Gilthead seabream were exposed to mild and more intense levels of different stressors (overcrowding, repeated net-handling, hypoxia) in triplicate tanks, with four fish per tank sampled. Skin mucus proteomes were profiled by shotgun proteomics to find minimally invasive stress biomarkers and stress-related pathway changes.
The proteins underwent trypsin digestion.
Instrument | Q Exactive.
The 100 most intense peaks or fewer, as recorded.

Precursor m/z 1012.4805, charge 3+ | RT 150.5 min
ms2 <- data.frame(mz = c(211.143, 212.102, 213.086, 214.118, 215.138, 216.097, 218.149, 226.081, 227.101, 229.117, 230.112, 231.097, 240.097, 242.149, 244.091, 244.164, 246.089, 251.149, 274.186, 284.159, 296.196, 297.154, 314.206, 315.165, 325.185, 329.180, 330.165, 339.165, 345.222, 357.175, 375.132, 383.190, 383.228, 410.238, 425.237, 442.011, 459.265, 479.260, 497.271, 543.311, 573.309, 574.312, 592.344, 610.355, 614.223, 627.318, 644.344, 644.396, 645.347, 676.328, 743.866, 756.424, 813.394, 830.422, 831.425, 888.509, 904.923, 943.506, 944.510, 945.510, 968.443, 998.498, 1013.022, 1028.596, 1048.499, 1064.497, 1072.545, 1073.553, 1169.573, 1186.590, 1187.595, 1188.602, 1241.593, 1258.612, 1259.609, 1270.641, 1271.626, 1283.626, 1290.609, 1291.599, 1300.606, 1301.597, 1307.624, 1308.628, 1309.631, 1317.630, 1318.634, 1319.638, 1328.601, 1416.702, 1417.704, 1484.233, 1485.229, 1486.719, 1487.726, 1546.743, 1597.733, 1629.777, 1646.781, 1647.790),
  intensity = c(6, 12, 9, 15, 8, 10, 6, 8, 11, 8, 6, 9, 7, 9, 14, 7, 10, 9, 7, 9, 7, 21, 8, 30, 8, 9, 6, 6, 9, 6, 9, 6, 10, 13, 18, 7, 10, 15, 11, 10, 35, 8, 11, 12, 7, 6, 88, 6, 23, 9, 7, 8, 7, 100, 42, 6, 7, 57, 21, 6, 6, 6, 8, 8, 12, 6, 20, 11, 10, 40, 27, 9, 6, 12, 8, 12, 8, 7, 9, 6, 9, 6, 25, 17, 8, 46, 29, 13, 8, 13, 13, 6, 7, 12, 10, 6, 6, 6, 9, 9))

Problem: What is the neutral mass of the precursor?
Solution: 3034.420 Da = 3 × (m/z − 1.00728).

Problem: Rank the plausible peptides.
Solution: VNTLSIQMQNEMTEVMNELWANNAVR (99%)

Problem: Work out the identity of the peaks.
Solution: 274.19 (y2) | 345.22 (y3) | 459.27 (y4) | 573.31 (y5) | 644.34 (y6) | 830.42 (y7) | 943.51 (y8) | 1072.55 (y9) | 1186.59 (y10) | 1317.63 (y11) | 1416.70 (y12) | 1646.78 (y14) | 214.12 (b2) | 315.17 (b3) | 756.42 (b7) | 1258.61 (b11) | 627.32 (y6-NH3) | 813.39 (y7-NH3) | 1169.57 (y10-NH3) | 1300.61 (y11-NH3) | 297.15 (b3-H2O) | 410.24 (b4-H2O) | 497.27 (b5-H2O) | 610.36 (b6-H2O) | 998.50 (b9-NH3) | 213.09 (internal-TE-H2O) | 215.14 (internal-TL) | 216.10 (internal-NT) | 226.08 (internal-NE-H2O) | 229.12 (internal-EV) | 231.10 (internal-TE) | 242.15 (internal-IQ) | 244.09 (internal-NE) | 246.09 (internal-MN) | 296.20 (internal-LSI-H2O) | 314.21 (internal-LSI) | 329.18 (internal-NTL) | 330.17 (internal-TEV) | 339.17 (internal-NEL-H2O) | 357.18 (internal-NEL) | 375.13 (internal-NEM) | 574.31 (y5 13C) | 645.35 (y6 13C) | 831.43 (y7 13C) | 944.51 (y8 13C) | 945.51 (y8 13C2) | 1073.55 (y9 13C) | 1187.60 (y10 13C) | 1188.60 (y10 13C2) | 1259.61 (b11 13C) | 1318.63 (y11 13C) | 1319.64 (y11 13C2) | 1417.70 (y12 13C) | 1647.79 (y14 13C)

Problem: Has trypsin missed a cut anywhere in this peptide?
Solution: No.